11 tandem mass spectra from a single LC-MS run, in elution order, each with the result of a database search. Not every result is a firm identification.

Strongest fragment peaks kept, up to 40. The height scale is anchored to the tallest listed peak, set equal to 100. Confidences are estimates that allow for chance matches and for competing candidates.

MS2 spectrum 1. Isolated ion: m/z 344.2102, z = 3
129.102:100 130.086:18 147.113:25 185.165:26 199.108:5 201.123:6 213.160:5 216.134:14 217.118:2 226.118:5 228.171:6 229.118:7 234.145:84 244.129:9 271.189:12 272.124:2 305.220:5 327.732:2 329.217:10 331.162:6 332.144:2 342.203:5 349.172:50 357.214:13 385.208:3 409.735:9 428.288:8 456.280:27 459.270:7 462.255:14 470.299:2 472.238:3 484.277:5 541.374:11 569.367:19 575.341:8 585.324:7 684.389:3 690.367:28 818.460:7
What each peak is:
- 147.113: y1 +K
- 234.145: y2 +S
- 349.172: y3 +D
- 462.255: y4 +I
- 575.341: y5 +I
- 690.367: y6 +D
- 818.460: y7 +K
- 409.735: y7++
- 459.270: y8++ +V
- 213.160: b2 +LV
- 456.280: b4 +KD
- 569.367: b5 +I
- 129.102: y1-H2O
- 130.086: y1-NH3
- 216.134: y2-H2O
- 217.118: y2-NH3
- 331.162: y3-H2O
- 332.144: y3-NH3
- 185.165: a2
- 428.288: a4
- 541.374: a5
- 201.123: internal DI-CO
- 228.171: internal VK
- 229.118: internal DI
- 244.129: internal KD
- 342.203: internal DII
- 357.214: internal KDI
- 470.299: internal KDII
Hits:
- LVKDIIDSK - 99%

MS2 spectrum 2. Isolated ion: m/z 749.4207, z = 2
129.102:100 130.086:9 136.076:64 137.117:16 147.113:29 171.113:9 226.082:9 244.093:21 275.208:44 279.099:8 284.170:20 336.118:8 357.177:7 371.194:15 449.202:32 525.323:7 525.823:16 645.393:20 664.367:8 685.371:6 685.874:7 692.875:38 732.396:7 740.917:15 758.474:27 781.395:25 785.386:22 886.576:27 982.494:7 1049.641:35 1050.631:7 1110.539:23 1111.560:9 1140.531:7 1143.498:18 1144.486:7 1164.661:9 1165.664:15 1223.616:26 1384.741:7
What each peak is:
- 147.113: y1 +K
- 275.208: y2 +K
- 645.393: y5 +EQI
- 758.474: y6 +L
- 886.576: y7 +K
- 1049.641: y8 +Y
- 525.323: y8++
- 1164.661: y9 +D
- 664.367: y10++ +Y
- 1384.741: y11 +G
- 692.875: y11++
- 171.113: b2 +IG
- 449.202: b4 +YD
- 982.494: b8
- 1110.539: b9 +Q
- 1223.616: b10 +I
- 129.102: y1-H2O
- 130.086: y1-NH3
- 740.917: precursor-NH3++
- 279.099: internal YD
- 336.118: internal GYD
- 371.194: internal LEQ
- 136.076: imm Y
Hits:
- IGYDYKLEQIKK - 99%

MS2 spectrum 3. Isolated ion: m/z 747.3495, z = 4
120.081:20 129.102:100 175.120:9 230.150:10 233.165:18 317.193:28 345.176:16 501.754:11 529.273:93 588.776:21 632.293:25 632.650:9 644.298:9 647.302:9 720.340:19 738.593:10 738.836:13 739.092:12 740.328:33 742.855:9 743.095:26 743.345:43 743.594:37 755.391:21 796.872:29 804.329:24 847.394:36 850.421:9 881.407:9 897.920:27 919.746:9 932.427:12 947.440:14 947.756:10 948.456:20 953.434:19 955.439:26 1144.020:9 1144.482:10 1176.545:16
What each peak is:
- 175.120: y1 +R
- 317.193: y3 +AA
- 529.273: y5 +PD
- 644.298: y6 +D
- 804.329: y7 +C[Carbamidomethyl]
- 932.427: y8 +K
- 1176.545: y10 +PF
- 588.776: y10++
- 632.293: y11++ +S
- 740.328: y13++ +SE
- 796.872: y14++ +L
- 847.394: y15++ +T
- 897.920: y16++ +T
- 955.439: y17++ +N[Deamidated]
- 1144.482: y20++ +SC[Carbamidomethyl]M
- 919.746: y25+++
- 953.434: y26+++ +T
- 230.150: b2 +KT
- 647.302: b12++
- 743.095: precursor-NH3++++
- 120.081: imm F
- 743.345: precursor-NH3++++ iso1
- 743.594: precursor-NH3++++ iso2
Hits:
- KTNGKGISC[Carbamidomethyl]MN[Deamidated]TTLSESPFKC[Carbamidomethyl]DPDAAR - 60%
- KTN[Deamidated]GKGISC[Carbamidomethyl]MNTTLSESPFKC[Carbamidomethyl]DPDAAR - 35%

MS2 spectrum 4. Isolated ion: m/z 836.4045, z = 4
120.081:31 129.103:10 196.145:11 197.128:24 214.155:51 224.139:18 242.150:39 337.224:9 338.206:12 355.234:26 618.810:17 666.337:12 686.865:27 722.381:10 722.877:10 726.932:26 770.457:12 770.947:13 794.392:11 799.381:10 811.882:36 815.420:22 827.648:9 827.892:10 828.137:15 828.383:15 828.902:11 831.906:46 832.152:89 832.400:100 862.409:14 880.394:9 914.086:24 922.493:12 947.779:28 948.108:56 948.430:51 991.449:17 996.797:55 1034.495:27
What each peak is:
- 666.337: y5
- 794.392: y6 +Q
- 922.493: y7 +K
- 618.810: y10++ +AQD
- 811.882: y14++
- 862.409: y15++ +T
- 880.394: y23+++
- 914.086: y24+++ +T
- 947.779: y25+++ +T
- 996.797: y26+++ +F
- 1034.495: y27+++ +I
- 242.150: b2 +QL
- 355.234: b3 +I
- 224.139: b2-H2O
- 337.224: b3-H2O
- 338.206: b3-NH3
- 815.420: b7-H2O
- 214.155: a2
- 831.906: precursor-H2O++++
- 832.152: precursor-NH3++++
- 120.081: imm F
- 832.400: precursor-NH3++++ iso1
- 948.108: y25+++ iso1
Hits:
- QLIFTTEDN[Deamidated]GKENKTPSSDAQDKQFGTWR - 75%
- QLIFTTEDNGKEN[Deamidated]KTPSSDAQDKQFGTWR - 15%

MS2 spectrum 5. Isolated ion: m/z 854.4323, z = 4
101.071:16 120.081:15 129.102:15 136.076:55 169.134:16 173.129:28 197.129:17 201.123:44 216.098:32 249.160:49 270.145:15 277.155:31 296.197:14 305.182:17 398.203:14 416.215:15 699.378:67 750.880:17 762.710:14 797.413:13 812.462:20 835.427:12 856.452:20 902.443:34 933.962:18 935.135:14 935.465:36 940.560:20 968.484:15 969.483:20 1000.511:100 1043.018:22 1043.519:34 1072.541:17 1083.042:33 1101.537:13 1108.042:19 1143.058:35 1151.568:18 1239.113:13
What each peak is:
- 699.378: y7
- 812.462: y8 +I
- 940.560: y9 +K
- 1083.042: y21++
- 1151.568: y22++ +H
- 935.135: y27+++
- 1000.511: y29+++ +PV
- 201.123: b2 +LS
- 416.215: b4 +SQ
- 1143.058: y22-NH3++
- 270.145: b3-H2O
- 398.203: b4-H2O
- 173.129: a2
- 169.134: internal PV-CO
- 197.129: internal PV
- 216.098: internal SQ
- 296.197: internal PVV
- 101.071: imm Q
- 136.076: imm Y
- 935.465: y27+++ iso1
Hits:
- LSSQPVVVESSHPYTDDTSTSGTVKIPGAEGLR - 90%

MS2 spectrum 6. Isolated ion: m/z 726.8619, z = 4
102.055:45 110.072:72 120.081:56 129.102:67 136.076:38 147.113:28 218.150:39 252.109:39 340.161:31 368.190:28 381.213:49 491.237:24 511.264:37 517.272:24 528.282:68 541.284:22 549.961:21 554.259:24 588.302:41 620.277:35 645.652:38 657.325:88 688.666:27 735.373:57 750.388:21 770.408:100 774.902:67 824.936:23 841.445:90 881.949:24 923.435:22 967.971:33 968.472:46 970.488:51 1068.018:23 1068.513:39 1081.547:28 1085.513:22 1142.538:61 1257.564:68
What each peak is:
- 147.113: y1 +K
- 218.150: y2 +A
- 381.213: y3 +Y
- 528.282: y4 +F
- 657.325: y5 +E
- 770.408: y6 +L
- 841.445: y7 +A
- 970.488: y8 +E
- 1085.513: y9 +D
- 1142.538: y10 +G
- 1257.564: y11 +D
- 252.109: b2 +HN
- 750.388: b6
- 1081.547: b9 +SML
- 774.902: b14++
- 549.961: b15+++ +V
- 881.949: b16++ +D
- 588.302: b16+++
- 967.971: b18++ +GD
- 645.652: b18+++
- 688.666: b19+++ +E
- 1068.018: b20++ +A
- 129.102: y1-H2O
- 620.277: y11-H2O++
- 491.237: b4-H2O
- 340.161: internal PGGQ
- 554.259: internal PGGQVD
- 102.055: imm E
- 110.072: imm H
- 120.081: imm F
- 136.076: imm Y
- 968.472: b18++ iso1
- 1068.513: b20++ iso1
Hits:
- HNKELQSMLKPGGQVDGDEALEFYAK - 99%

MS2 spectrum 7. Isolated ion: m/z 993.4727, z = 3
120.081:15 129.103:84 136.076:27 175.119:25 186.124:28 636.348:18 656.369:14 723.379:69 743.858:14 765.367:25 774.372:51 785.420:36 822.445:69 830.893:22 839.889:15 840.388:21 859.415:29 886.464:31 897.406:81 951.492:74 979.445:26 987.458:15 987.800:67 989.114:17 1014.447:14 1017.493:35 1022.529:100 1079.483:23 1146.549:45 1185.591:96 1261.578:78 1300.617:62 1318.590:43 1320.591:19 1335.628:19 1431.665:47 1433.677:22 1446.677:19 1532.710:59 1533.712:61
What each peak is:
- 175.119: y1 +R
- 636.348: y5
- 723.379: y6 +S
- 822.445: y7 +V
- 951.492: y8 +E
- 1022.529: y9 +A
- 1185.591: y10 +Y
- 1300.617: y11 +D
- 1431.665: y12 +M
- 1532.710: y13 +T
- 830.893: y14++ +K
- 859.415: y15++ +G
- 656.369: b6
- 785.420: b7 +E
- 886.464: b8 +T
- 1017.493: b9 +M
- 1146.549: b10 +E
- 1261.578: b11 +D
- 1318.590: b12 +G
- 1446.677: b13 +K
- 774.372: b14++ +T
- 839.889: b15++ +M
- 897.406: b16++ +D
- 1014.447: b18++ +YA
- 765.367: b14-H2O++
- 987.458: precursor-H2O+++
- 987.800: precursor-NH3+++
- 186.124: internal GK
- 120.081: imm F
- 136.076: imm Y
- 840.388: b15++ iso1
- 1533.712: y13 iso1
Hits:
- VADRLTETMEDGKTMDYAEVSNTFVR - 99%

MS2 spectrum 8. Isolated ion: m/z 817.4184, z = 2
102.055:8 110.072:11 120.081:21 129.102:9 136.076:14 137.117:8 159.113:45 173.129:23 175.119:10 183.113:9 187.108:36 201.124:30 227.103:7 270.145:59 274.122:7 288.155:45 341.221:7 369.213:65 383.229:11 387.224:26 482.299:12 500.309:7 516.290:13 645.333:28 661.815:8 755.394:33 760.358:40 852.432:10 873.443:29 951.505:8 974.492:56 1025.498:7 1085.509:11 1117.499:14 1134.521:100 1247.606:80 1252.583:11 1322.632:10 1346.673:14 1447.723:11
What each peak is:
- 175.119: y1 +R
- 516.290: y4 +NLN
- 645.333: y5 +E
- 760.358: y6 +D
- 873.443: y7 +L
- 974.492: y8 +T
- 1134.521: y9 +C[Carbamidomethyl]
- 1247.606: y10 +L
- 1346.673: y11 +V
- 1447.723: y12 +T
- 187.108: b2 +SV
- 288.155: b3 +T
- 387.224: b4 +V
- 500.309: b5 +L
- 1117.499: y9-NH3
- 270.145: b3-H2O
- 369.213: b4-H2O
- 482.299: b5-H2O
- 159.113: a2
- 173.129: internal VT-CO
- 183.113: internal VT-H2O
- 201.124: internal VT
- 274.122: internal LC[Carbamidomethyl]
- 102.055: imm E
Hits:
- SVTVLC[Carbamidomethyl]TLDENLNR - 99%

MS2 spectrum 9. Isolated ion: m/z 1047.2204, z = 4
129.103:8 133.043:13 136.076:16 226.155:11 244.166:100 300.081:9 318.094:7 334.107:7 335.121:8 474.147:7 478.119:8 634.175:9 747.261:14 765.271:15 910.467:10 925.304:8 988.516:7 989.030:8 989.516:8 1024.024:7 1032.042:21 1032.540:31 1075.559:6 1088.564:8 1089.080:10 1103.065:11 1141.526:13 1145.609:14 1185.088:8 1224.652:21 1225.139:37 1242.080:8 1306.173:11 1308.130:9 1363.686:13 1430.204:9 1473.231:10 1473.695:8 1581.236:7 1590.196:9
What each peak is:
- 244.166: y2 +PK
- 988.516: y18++
- 1032.042: y19++ +S
- 1145.609: y21++ +NL
- 1224.652: y23++ +GT
- 1306.173: y24++ +Y
- 1363.686: y25++ +D
- 318.094: b3 +DSD
- 478.119: b4 +C[Carbamidomethyl]
- 765.271: b7 +SSL
- 925.304: b8 +C[Carbamidomethyl]
- 129.103: y1-H2O
- 226.155: y2-H2O
- 300.081: b3-H2O
- 634.175: b6-H2O
- 747.261: b7-H2O
- 334.107: internal SMD
- 133.043: imm C(cam)
- 136.076: imm Y
- 1032.540: y19++ iso1
Hits:
- DSDC[Carbamidomethyl]SSLC[Carbamidomethyl]TSESMDYGTNLSTDLSLNKEMGSLSIKDPK - 90%

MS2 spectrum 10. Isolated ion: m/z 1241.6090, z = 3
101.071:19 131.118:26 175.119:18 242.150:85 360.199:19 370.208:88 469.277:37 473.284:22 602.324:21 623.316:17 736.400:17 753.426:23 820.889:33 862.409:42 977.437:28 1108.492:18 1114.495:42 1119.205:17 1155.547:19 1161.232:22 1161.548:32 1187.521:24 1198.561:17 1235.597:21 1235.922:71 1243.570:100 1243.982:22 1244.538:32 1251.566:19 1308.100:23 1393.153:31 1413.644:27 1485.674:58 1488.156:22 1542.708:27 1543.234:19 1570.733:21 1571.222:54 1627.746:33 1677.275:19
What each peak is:
- 175.119: y1 +R
- 360.199: y3 +NA
- 473.284: y4 +I
- 602.324: y5 +E
- 862.409: y7 +ME
- 977.437: y8 +D
- 1114.495: y9 +H
- 1413.644: y12 +GLE
- 820.889: y14++ +VQ
- 1108.492: y19++
- 1187.521: y21++ +SA
- 1251.566: y22++ +Q
- 1308.100: y23++ +I
- 1393.153: y25++ +GL
- 1485.674: y27++ +GQ
- 1570.733: y29++ +GL
- 1627.746: y30++ +N
- 242.150: b2 +LQ
- 370.208: b3 +Q
- 469.277: b4 +V
- 753.426: b7 +NGL
- 623.316: b6-NH3
- 736.400: b7-NH3
- 1235.597: precursor-H2O+++
- 1235.922: precursor-NH3+++
- 101.071: imm Q
- 1571.222: y29++ iso1
Hits:
- LQQVNGLGQGLIQSAGKDC[Carbamidomethyl]DVQGLEHDMEEINAR - 90%

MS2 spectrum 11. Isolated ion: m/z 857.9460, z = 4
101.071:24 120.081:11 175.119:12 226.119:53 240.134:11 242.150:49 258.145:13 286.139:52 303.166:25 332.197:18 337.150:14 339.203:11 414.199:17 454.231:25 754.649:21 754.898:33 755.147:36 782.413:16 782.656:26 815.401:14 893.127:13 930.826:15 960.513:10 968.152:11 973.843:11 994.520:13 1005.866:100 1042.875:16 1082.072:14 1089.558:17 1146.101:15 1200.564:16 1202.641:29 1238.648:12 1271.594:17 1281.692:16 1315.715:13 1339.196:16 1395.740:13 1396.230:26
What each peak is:
- 175.119: y1 +R
- 960.513: y8
- 1089.558: y9 +E
- 1202.641: y10 +L
- 1315.715: y11 +L
- 1082.072: y18++
- 1146.101: y19++ +Q
- 1281.692: y22++ +SAL
- 1339.196: y23++ +D
- 893.127: y23+++
- 1395.740: y24++ +L
- 930.826: y24+++
- 1005.866: y26+++ +PQ
- 286.139: b3 +GDI
- 414.199: b4 +Q
- 258.145: a3
- 226.119: internal QP
- 242.150: internal IQ
- 339.203: internal IQP
- 454.231: internal DIQP
- 101.071: imm Q
- 1396.230: y24++ iso1
Hits:
- GDIQPQLDSALQDVNDKYLLLEETEKQAVR - 90%

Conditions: Sampled organism(s): Homo sapiens. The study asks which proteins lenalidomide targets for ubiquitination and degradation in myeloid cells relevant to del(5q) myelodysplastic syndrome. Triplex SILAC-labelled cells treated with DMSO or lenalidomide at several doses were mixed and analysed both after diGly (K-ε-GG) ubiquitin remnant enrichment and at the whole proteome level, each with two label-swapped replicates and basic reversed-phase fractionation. Sample conditions: extract: whole proteome; method: triplex SILAC (light/medium/heavy), basic reversed-phase fractionation, Q Exactive; silac mix: light DMSO, medium lenalidomide 1 uM, heavy lenalidomide 10 uM; fraction: 05. Proteins were cut into peptides with trypsin. Fragment ions were generated by HCD.